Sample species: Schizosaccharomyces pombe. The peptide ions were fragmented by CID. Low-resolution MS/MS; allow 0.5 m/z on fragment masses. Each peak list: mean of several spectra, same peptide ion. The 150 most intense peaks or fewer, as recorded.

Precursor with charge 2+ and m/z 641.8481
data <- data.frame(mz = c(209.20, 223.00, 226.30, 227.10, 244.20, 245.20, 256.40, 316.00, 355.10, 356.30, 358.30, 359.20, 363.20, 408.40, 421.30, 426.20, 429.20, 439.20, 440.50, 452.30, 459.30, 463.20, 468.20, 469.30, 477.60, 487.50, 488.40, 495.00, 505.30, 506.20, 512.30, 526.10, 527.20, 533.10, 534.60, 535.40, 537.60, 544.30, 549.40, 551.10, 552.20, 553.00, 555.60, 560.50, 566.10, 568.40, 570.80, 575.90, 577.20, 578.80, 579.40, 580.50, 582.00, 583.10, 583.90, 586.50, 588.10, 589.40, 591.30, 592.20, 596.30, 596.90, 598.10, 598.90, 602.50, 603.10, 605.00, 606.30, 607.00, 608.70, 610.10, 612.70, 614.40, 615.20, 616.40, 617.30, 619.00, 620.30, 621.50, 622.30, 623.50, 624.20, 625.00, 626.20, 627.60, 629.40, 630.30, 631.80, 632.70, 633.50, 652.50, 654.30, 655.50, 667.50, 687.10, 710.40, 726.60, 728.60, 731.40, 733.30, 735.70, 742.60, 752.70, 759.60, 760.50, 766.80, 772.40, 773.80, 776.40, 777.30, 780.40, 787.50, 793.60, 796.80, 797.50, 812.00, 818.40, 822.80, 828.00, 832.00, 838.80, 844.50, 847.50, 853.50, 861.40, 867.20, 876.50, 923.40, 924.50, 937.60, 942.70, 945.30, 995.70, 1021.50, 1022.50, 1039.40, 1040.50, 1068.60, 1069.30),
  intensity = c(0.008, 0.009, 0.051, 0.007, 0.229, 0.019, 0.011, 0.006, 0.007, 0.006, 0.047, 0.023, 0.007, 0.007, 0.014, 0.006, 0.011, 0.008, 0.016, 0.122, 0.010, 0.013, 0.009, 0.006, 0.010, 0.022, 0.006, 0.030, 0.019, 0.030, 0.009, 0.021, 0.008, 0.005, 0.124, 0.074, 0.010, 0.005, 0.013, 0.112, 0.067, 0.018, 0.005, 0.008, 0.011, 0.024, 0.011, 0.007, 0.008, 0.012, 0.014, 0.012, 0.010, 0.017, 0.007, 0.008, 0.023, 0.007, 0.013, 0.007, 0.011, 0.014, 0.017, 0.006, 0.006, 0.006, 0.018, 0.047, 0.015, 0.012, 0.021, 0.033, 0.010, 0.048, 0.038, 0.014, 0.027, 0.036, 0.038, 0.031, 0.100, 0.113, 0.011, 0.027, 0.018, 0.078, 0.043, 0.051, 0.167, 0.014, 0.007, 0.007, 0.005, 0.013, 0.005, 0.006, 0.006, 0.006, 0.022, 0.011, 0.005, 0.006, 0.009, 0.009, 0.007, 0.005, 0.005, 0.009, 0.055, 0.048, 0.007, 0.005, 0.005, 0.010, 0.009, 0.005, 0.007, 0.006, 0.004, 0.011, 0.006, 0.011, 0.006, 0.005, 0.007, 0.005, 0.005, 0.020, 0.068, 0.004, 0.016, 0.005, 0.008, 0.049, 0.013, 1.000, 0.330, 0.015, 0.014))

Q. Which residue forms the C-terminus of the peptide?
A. Residue: lysine (K).

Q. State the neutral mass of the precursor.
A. Neutral mass: 1281.682 Da; formula: (m/z − 1.00728) × 2.

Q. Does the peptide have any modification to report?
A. Yes, as follows: cyclisation to pyroglutamate on E1.

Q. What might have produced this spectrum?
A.
1. E(pyro)LLTLDEKDPK | 0.99

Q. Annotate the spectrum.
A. b9+ (1039.40), b9+ 13C (1040.50), y2+ (244.20), prec-H2O++ (632.70), b8+ (924.50), y2-H2O+ (226.30), b9-H2O+ (1021.50), y6+ (731.40), b9-H2O+ 13C (1022.50)